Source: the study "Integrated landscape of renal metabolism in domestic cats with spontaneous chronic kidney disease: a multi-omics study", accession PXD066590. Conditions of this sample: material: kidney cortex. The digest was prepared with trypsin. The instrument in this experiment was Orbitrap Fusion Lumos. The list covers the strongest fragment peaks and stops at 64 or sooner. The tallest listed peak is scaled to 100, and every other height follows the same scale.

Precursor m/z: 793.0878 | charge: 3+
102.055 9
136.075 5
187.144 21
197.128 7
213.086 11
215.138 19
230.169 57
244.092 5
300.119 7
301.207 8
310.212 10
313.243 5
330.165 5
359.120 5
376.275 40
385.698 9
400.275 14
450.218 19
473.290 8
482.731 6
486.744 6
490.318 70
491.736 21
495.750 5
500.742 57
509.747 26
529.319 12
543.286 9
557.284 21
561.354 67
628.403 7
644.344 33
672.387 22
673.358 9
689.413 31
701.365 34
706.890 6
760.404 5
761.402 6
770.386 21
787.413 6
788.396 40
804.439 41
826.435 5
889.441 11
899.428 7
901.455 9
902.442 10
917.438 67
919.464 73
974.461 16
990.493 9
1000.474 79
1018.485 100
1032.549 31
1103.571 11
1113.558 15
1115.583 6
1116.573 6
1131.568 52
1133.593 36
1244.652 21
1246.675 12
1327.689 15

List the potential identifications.
(tmt)-AVEN(deam)GSETLLTLDDQANK(tmt) (prob. 0.99)

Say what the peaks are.
  102.055 Imm-E
  187.144 int. TL-CO
  197.128 int. TL-H2O
  215.138 int. TL
  230.169 cleaved tag
  244.092 int. DQ
  301.207 b1
  330.165 int. TLD
  359.120 int. DDQ
  376.275 y1
  400.275 b2
  473.290 y2-NH3
  490.318 y2
  529.319 b3
  561.354 y3
  644.344 b4
  672.387 y4-NH3
  689.413 y4
  701.365 b5
  760.404 a6
  770.386 b6-H2O
  787.413 parent-NH3+++
  788.396 b6
  804.439 y5
  889.441 a7
  899.428 b7-H2O
  901.455 y6-H2O
  902.442 y6-NH3
  917.438 b7
  919.464 y6
  990.493 a8
  1000.474 b8-H2O
  1018.485 b8
  1032.549 y7
  1103.571 a9
  1113.558 b9-H2O
  1115.583 y8-H2O
  1116.573 y8-NH3
  1131.568 b9
  1133.593 y8
  1244.652 b10
  1246.675 y9
  1327.689 b11-H2O

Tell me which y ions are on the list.
y1, y2, y3, y4, y5, y6, y7, y8 and y9.

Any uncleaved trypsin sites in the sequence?
None.

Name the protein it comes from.
PID domain-containing protein (DAB2, A0ABI8A4X8), residues 188 to 205.